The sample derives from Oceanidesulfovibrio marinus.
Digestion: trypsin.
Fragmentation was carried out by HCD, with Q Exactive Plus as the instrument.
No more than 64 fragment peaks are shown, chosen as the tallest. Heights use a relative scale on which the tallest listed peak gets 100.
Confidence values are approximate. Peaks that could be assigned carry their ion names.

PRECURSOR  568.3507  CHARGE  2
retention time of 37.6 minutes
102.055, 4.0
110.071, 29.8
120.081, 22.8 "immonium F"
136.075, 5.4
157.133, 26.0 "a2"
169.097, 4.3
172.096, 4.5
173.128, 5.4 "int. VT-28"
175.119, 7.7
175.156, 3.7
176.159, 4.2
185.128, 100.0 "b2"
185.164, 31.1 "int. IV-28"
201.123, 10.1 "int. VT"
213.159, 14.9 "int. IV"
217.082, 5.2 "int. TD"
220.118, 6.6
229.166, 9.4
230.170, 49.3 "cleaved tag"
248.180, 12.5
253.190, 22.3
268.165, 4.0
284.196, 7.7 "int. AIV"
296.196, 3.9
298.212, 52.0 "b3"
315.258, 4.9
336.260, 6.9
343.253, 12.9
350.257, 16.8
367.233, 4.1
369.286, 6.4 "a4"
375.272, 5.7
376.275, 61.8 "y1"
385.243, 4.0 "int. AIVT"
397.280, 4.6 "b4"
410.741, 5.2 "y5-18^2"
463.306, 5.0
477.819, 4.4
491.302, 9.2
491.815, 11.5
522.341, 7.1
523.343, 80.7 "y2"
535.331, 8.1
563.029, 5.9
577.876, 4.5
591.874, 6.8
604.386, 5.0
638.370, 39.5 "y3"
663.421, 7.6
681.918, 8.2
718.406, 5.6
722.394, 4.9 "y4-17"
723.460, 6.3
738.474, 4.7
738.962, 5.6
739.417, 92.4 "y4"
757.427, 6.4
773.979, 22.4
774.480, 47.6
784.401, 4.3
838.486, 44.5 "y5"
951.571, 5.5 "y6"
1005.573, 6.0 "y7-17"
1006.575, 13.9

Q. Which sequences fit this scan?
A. IAIVTDFK(tmt) (very high, 99%)

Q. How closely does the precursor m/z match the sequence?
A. m/z (calc) = 568.3499; error = +1.5 ppm.

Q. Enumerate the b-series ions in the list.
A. b2, b3 and b4.